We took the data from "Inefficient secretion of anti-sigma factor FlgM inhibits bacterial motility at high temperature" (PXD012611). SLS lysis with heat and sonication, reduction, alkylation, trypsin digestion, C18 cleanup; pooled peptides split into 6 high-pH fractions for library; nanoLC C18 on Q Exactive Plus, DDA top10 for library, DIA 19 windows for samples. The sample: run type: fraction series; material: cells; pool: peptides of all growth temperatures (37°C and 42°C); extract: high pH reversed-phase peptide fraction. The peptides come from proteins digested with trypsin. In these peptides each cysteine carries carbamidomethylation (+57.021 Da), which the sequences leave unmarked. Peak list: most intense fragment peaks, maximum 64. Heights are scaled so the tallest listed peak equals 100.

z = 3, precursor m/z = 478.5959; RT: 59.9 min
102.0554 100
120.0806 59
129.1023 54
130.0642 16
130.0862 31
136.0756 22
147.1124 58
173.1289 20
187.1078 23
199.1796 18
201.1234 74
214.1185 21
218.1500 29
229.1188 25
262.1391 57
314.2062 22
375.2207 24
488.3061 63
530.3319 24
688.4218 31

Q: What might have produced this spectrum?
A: LDVSTTESLLIDK (0.99)

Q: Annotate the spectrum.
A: y1 +K = 147.1124 | y2 +D = 262.1391 | y3 +I = 375.2207 | y4 +L = 488.3061 | y6 +SL = 688.4218 | b2 +LD = 229.1188 | y1-H2O = 129.1023 | y1-NH3 = 130.0862 | a2 = 201.1234 | internal VS = 187.1078 | internal SLL = 314.2062 | immonium E = 102.0554

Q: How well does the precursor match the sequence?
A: m/z (calc) = 478.5960; error = -0.2 ppm.